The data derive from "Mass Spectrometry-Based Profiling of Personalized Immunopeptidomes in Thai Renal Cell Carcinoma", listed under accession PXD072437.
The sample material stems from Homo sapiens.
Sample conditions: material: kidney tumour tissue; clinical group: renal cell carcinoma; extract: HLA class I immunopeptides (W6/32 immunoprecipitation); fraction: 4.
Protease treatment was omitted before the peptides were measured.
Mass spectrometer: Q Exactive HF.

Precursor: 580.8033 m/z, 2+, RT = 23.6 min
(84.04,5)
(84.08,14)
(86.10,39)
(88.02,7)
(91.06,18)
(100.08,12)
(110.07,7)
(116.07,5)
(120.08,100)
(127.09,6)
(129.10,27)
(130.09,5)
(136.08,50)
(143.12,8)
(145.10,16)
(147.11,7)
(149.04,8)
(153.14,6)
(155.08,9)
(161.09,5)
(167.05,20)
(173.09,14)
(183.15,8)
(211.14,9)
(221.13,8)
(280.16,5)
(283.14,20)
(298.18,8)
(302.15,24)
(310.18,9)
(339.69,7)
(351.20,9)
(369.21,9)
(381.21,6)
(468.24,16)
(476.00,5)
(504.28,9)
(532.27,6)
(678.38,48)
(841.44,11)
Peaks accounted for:
147.11 y1
310.18 y2
381.21 y3
468.24 y4
678.38 y6
339.69 y6^2
841.44 y7
173.09 b2
129.10 y1-H2O
130.09 y1-NH3
155.08 b2-H2O
302.15 b3-H2O
145.10 a2
183.15 int PL-CO
211.14 int PL
280.16 int PLS-H2O
298.18 int PLS
369.21 int PLSA
532.27 int PLSAY
84.08 imm K-NH3
86.10 imm L/I
120.08 imm F
136.08 imm Y
Suggested sequence: ATFYPLSAYK (99%)
Molecular formula: C57H81N11O15
Calculated monoisotopic mass: 1159.5914 Da
Precursor mass error: +0.6 ppm
Share of listed intensity explained: 74%
Bonds covered: 7 of 9
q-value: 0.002
Protein: Serine/threonine-protein kinase Kist (UHMK1, Q8TAS1)
Position in protein: 401-410
Organism: Homo sapiens
Precursor neutral mass: 1159.592 Da
Stretches of unproven order: A1-T2, P5-L6